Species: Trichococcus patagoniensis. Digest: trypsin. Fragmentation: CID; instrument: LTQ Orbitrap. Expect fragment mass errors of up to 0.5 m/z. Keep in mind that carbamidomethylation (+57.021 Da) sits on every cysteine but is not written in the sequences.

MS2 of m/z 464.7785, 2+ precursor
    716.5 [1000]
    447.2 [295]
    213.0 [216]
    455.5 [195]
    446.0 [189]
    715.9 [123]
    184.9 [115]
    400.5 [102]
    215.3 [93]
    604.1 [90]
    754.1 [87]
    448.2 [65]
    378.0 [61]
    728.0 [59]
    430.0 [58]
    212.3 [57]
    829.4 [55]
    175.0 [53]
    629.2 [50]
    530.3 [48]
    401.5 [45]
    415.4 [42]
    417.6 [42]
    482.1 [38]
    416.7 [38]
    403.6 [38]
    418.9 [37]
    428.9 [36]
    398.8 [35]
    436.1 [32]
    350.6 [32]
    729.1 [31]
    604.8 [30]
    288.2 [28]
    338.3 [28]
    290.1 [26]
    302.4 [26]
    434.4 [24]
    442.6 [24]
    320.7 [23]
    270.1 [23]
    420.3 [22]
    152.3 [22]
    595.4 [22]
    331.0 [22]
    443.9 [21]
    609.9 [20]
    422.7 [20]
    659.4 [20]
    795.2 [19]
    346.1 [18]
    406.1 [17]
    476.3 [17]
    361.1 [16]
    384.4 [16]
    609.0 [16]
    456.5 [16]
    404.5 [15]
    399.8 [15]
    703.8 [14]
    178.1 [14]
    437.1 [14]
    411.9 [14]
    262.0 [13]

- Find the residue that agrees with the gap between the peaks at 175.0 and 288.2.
  The gap is 113.2, which matches leucine or isoleucine (L/I), residue mass 113.1.

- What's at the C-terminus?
  R, that is, arginine.

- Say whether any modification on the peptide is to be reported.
  No, nothing to report.

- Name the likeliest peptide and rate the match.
  VIGEELIR
Certainty: firm, 99%

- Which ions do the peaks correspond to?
  716.5 → y6
213.0 → b2
455.5 → precursor-H2O++
184.9 → a2
754.1 → b7
829.4 → y7
175.0 → y1
530.3 → y4
288.2 → y2

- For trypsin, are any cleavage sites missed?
  None present.